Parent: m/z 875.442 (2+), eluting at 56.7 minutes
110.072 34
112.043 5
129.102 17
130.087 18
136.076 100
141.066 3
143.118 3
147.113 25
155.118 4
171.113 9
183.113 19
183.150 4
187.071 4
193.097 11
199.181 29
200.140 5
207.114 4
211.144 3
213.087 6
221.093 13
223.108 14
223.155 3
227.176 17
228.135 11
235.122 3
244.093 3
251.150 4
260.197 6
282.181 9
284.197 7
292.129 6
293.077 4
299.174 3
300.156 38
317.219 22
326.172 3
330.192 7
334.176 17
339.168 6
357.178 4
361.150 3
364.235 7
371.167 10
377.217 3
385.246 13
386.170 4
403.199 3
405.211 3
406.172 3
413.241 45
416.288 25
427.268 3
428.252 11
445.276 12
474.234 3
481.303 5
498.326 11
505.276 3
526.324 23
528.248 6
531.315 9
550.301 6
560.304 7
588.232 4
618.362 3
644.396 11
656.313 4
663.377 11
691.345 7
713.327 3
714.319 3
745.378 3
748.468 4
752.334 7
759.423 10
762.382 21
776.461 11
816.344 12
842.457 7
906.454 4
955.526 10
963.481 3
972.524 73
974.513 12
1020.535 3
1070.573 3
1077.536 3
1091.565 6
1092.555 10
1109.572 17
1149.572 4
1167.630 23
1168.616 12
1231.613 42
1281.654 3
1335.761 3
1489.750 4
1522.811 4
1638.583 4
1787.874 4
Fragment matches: 129.10 is y1-H2O, 130.09 is y1-NH3, 136.08 is immonium Y, 143.12 is a2, 147.11 is y1, 171.11 is b2, 260.20 is y2, 292.13 is GYA internal, 317.22 is y3, 326.17 is PDL internal, 334.18 is b3, 377.22 is a4, 405.21 is b4, 406.17 is GYAN internal, 416.29 is y4, 531.32 is y5, 588.23 is PDLM(ox)D internal, 644.40 is y6, 713.33 is b7-H2O, 714.32 is b7-NH3, 759.42 is y7, 842.46 is y8-CH4SO, 906.45 is y8, 1070.57 is y10-CH4SO, 1167.63 is y11-CH4SO, 1231.61 is y11
Best hit: IGYANPDLM(ox)DLDVGIK
Est. probability: 99%
Also possible: none close
Mods: oxidation on M9 | Intensity explained: 35% | Bond coverage: 12 of 15 | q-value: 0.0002 | From protein: Major outer sheath protein (TPE_2758, S5ZXI9)
Likely co-fragmented peptide: ILGELIHPIAMDQGLK, charge 2, m/z 874.49; its peaks: 227.18 is b2, 284.20 is b3, 413.24 is b4, 445.28 is y4, 526.32 is b5, 560.30 is y5, 691.35 is y6, 762.38 is y7, 972.52 is y9, 1109.57 is y10

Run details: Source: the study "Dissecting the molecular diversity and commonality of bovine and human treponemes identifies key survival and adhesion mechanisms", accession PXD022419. Recorded for this sample: organism: Treponema pedis; material: cell pellet. Peptides were produced with trypsin as the protease. For these measurements the instrument was Q Exactive.